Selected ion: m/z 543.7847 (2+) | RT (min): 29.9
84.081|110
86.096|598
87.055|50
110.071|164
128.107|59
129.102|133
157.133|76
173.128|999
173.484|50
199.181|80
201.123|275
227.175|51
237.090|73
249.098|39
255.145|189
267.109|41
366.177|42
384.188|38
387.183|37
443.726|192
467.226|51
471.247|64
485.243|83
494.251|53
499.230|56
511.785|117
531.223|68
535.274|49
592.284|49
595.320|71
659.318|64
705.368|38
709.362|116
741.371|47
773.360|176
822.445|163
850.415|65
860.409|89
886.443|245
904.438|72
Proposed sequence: SILNKM[Oxidation]EHV
Reliability: 0.99
Modified residues: oxidation on M6 | Formula: C46H79N13O15S | Theoretical neutral mass: 1085.5539 Da | Precursor mass error: +0.8 ppm | Bonds covered: 7 of 8 | From protein: Nesprin-2 (SYNE2, Q8WXH0) | Position in protein: 1722-1730 | Stretches of unproven order: S1-I2
Peak labels: immonium K-NH3 84.08; immonium L/I 86.10; immonium N 87.06; immonium H 110.07; a_2 173.13; int(IL-CO) 199.18; b_2 201.12; int(IL) 227.18; int(EH-H2O) 249.10; y_2 255.15; int(EH) 267.11; y_3-H2O 366.18; y_3 384.19; y_6^2 387.18; y_7^2 443.73; y_4-CH4SO 467.23; b_8^2 485.24; precursor-CH4SO^2 511.79; y_4 531.22; precursor-NH3^2 535.27; y_5-CH4SO 595.32; y_5 659.32; y_6-CH4SO 709.36; y_6 773.36; y_7-CH4SO 822.45; y_7 886.44

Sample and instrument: The material is from Homo sapiens. The sample: run type: fraction series; strain: SK-N-MC expressing HLA-A*02:01; material: cells; health: Ewing sarcoma; treatment: interferon gamma; dose: 100 IU/mL; time: 24 h; extract: HLA class I peptides (bb7.2 immunoprecipitation); fraction: 10. The analysis was done without digesting the sample with a protease. These are HCD spectra acquired on Orbitrap Fusion.